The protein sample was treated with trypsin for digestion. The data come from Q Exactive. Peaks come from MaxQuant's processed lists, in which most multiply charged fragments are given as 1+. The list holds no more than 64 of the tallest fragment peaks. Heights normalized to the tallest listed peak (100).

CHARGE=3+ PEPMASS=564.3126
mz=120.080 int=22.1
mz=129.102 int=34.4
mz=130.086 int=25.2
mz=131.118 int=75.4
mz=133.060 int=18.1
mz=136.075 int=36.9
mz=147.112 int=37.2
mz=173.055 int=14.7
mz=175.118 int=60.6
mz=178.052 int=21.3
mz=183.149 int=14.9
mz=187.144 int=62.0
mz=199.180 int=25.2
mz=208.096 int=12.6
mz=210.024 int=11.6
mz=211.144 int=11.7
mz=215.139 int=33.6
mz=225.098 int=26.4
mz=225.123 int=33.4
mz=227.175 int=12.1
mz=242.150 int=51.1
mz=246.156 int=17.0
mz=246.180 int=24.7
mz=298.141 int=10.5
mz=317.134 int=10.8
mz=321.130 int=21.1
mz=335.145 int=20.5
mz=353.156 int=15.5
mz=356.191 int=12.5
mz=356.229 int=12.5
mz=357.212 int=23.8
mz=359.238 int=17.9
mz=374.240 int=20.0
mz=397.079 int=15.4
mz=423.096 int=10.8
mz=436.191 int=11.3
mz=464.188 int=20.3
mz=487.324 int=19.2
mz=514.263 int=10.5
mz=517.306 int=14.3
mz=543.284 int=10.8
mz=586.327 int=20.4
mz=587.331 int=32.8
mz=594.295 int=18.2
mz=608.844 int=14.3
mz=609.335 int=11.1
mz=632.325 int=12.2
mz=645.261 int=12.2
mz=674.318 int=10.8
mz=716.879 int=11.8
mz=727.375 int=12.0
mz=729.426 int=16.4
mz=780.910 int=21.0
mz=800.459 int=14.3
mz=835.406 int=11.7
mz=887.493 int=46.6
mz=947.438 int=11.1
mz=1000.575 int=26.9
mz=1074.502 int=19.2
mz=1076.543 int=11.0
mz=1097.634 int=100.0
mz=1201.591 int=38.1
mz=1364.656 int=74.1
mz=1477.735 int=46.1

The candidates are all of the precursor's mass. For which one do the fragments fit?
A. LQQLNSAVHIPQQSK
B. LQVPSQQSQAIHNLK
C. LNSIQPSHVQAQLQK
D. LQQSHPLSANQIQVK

Answer: D, LQQSHPLSANQIQVK. b and y ions matched: 2 for A, 3 for B, 1 for C and 12 for D.

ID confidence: almost certain, 99%
Ion assignments:
* 129.102 = y1-H2O
* 130.086 = y1-NH3
* 147.112 = y1
* 225.123 = b2-NH3
* 242.150 = b2
* 246.180 = y2
* 335.145 = internal QSH-H2O
* 353.156 = internal QSH
* 356.191 = internal NQI
* 356.229 = y3-H2O
* 357.212 = y3-NH3
* 374.240 = y3
* 487.324 = y4
* 594.295 = b5
* 608.844 = y11-H2O^2
* 609.335 = y11-NH3^2
* 674.318 = b6-NH3
* 716.879 = y13-NH3^2
* 729.426 = y6
* 780.910 = y14-NH3^2
* 800.459 = y7
* 887.493 = y8
* 1000.575 = y9
* 1076.543 = b10
* 1097.634 = y10